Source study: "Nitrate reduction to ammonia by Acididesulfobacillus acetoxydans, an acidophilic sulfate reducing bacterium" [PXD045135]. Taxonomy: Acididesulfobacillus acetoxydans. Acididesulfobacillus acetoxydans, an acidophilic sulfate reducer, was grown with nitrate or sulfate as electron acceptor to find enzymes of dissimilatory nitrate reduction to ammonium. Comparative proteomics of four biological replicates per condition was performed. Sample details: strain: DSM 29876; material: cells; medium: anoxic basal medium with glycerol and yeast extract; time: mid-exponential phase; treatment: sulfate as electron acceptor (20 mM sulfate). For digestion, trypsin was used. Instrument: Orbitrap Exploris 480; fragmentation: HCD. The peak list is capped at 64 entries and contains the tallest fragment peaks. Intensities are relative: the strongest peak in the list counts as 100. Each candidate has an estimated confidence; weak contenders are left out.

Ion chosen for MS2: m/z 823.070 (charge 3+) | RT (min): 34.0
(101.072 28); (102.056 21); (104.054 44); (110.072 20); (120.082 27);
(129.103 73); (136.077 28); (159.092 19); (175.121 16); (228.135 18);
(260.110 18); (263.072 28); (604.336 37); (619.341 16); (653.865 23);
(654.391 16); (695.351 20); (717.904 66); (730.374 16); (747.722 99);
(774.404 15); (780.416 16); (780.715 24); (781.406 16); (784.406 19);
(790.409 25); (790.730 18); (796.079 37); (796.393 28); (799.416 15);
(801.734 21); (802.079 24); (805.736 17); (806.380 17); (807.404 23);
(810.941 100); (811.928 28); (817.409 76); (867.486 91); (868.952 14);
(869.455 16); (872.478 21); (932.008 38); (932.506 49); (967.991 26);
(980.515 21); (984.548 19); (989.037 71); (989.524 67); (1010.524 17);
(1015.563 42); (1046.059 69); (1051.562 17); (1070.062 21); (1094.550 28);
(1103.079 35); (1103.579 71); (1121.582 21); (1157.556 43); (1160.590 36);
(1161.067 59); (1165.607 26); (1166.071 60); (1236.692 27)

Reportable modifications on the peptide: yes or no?
Yes, the peptide is modified: oxidation on M1.

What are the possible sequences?
1) M[Oxidation]DNNNELWQVRLDKIEMFR 0.99

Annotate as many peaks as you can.
175.121	y1
695.351	y5
1051.562	y8
604.336	y9²⁺
653.865	y10²⁺
717.904	y11²⁺
810.941	y12²⁺
867.486	y13²⁺
932.008	y14²⁺
989.037	y15²⁺
1046.059	y16²⁺
1103.079	y17²⁺
1160.590	y18²⁺
263.072	b2
980.515	y15-NH3²⁺
1094.550	y17-NH3²⁺
817.409	prec-NH3³⁺
101.072	Q immonium
102.056	E immonium
104.054	M immonium
120.082	F immonium
159.092	W immonium
932.506	y14²⁺ iso1
1103.579	y17²⁺ iso1

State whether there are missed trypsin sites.
Yes; the enzyme missed 2, after R11 and K14.